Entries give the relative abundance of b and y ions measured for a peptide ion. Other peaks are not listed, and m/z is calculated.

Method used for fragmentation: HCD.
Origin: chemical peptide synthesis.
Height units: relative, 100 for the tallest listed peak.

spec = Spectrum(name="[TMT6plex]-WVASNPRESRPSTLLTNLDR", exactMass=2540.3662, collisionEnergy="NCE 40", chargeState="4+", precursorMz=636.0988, peak_list=[(175.119, 100, "y1+"), (618.321, 38, "y5+"), (515.318, 29, "b2+"), (731.405, 25, "y6+"), (586.355, 23, "b3+"), (416.250, 21, "b1+"), (789.759, 21, "b19+++"), (1129.621, 19, "y10+"), (686.881, 18, "y12++"), (673.387, 14, "b4+"), (787.430, 13, "b5+"), (517.273, 12, "y4+"), (713.722, 12, "b17+++"), (844.489, 12, "y7+"), (751.402, 11, "y13++"), (604.330, 8, "b14+++"), (642.025, 7, "b15+++"), (709.382, 7, "y19+++"), (945.536, 7, "y8+"), (403.230, 6, "y3+"), (628.833, 6, "b9++"), (676.359, 6, "y18+++"), (884.483, 6, "b6+"), (520.796, 5, "b7++"), (585.655, 5, "y15+++"), (675.707, 5, "b16+++"), (1032.568, 5, "y9+"), (1070.079, 5, "b17++"), (290.146, 4, "y2+"), (471.591, 4, "b10+++"), (566.636, 4, "b13+++"), (585.317, 4, "b8++"), (643.365, 4, "y11++"), (565.314, 2, "y10++"), (706.883, 2, "b10++"), (755.410, 2, "b11++"), (978.516, 2, "y17++"), (532.953, 1, "b12+++")])

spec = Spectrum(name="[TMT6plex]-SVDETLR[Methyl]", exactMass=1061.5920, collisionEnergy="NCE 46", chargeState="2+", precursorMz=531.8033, peak_list=[(189.135, 100, "y1+"), (531.298, 76, "b3+"), (532.309, 56, "y4+"), (660.340, 43, "b4+"), (317.202, 27, "b1+"), (416.271, 16, "b2+"), (403.266, 15, "y3+"), (761.388, 15, "b5+"), (302.219, 8, "y2+"), (647.336, 6, "y5+"), (746.404, 4, "y6+")])

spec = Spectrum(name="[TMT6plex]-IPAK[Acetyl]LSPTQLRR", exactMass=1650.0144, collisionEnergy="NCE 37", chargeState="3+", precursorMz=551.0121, peak_list=[(654.891, 100, "y11++"), (343.254, 50, "b1+"), (681.450, 38, "b4+"), (175.119, 27, "y1+"), (385.735, 18, "y6++"), (341.228, 17, "b4++"), (770.463, 14, "y6+"), (511.344, 12, "b3+"), (429.251, 11, "y7++"), (738.959, 11, "b11++"), (794.534, 7, "b5+"), (881.566, 7, "b6+"), (441.287, 6, "b6++"), (857.495, 6, "y7+"), (485.793, 5, "y8++"), (570.846, 4, "y9++"), (606.365, 3, "y10++"), (222.656, 2, "y3++"), (331.220, 2, "y2+"), (397.771, 2, "b5++"), (572.363, 2, "y4+"), (673.410, 2, "y5+"), (970.579, 2, "y8+"), (286.685, 1, "y4++"), (444.304, 1, "y3+")])

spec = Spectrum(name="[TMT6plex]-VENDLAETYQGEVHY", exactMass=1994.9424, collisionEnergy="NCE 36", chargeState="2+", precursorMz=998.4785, peak_list=[(319.140, 100, "y2+"), (687.351, 96, "b4+"), (871.472, 46, "b6+"), (800.435, 44, "b5+"), (1000.515, 43, "b7+"), (329.239, 23, "b1+"), (1101.562, 23, "b8+"), (458.281, 19, "b2+"), (418.208, 12, "y3+"), (572.324, 9, "b3+"), (1264.626, 7, "b9+"), (604.273, 5, "y5+"), (1578.749, 3, "b12+"), (182.081, 2, "y1+"), (547.251, 2, "y4+"), (732.331, 2, "y6+"), (895.394, 2, "y7+"), (1392.684, 2, "b10+")])

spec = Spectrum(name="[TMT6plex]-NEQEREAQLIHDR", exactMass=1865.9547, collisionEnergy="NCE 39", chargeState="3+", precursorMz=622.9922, peak_list=[(175.119, 100, "y1+"), (607.802, 38, "b8++"), (601.314, 22, "b3+"), (473.256, 21, "b2+"), (664.344, 19, "b9++"), (427.205, 16, "y3+"), (540.289, 15, "y4+"), (344.213, 14, "b1+"), (290.146, 13, "y2+"), (653.373, 13, "y5+"), (730.357, 13, "b4+"), (981.511, 13, "y8+"), (846.929, 11, "b12++"), (852.469, 9, "y7+"), (443.733, 7, "b5++"), (781.432, 7, "y6+"), (543.773, 6, "b7++"), (720.886, 6, "b10++"), (1086.538, 6, "b7+"), (214.106, 5, "y3++")])